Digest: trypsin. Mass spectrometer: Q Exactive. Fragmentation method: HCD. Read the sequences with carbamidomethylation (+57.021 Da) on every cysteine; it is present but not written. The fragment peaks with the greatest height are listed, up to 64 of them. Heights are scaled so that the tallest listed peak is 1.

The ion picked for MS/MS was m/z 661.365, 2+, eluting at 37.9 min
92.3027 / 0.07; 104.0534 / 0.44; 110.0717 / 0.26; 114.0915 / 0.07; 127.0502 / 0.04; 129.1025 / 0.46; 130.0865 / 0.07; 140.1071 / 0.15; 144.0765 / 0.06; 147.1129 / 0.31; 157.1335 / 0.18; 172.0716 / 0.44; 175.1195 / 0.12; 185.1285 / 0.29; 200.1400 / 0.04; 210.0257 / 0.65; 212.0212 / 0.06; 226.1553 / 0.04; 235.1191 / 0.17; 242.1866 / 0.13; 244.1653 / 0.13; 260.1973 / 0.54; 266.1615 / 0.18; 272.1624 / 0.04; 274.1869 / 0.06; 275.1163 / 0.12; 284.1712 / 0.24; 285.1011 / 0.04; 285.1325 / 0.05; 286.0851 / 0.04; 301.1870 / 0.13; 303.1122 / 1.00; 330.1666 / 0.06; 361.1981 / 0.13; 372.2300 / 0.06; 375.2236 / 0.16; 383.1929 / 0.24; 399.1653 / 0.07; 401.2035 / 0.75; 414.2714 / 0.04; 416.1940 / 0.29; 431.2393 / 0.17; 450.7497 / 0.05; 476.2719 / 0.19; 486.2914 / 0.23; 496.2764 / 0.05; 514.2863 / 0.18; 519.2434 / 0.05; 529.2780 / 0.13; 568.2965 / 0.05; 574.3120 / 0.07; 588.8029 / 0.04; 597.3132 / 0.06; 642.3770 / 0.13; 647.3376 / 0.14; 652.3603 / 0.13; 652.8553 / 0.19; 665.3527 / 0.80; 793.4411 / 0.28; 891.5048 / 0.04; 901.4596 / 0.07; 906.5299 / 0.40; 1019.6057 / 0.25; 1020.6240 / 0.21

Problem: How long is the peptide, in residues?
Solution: The peptide has 11 residues.

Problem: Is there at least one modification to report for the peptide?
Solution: None to report.

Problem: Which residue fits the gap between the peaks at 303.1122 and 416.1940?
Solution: The step is 113.0818; leucine or isoleucine (L/I) has residue mass 113.0841 and matches it.

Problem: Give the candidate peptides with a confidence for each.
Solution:
#1 NGMILKPHFHK (0.99)

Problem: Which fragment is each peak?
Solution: 104.0534 is Imm-M, 110.0717 is Imm-H, 129.1025 is y1-H2O, 130.0865 is y1-NH3, 144.0765 is a2, 147.1129 is y1, 172.0716 is b2, 226.1553 is internal-KP, 235.1191 is internal-PH, 242.1866 is internal-LK, 266.1615 is y2-H2O, 275.1163 is a3, 284.1712 is y2, 285.1011 is b3-H2O, 285.1325 is internal-HF, 286.0851 is b3-NH3, 303.1122 is b3, 399.1653 is b4-NH3, 416.1940 is b4, 431.2393 is y3, 519.2434 is internal-PHFH, 529.2780 is b5, 568.2965 is y4, 652.3603 is prec-H2O 2+, 652.8553 is prec-NH3 2+, 665.3527 is y5, 793.4411 is y6, 906.5299 is y7, 1019.6057 is y8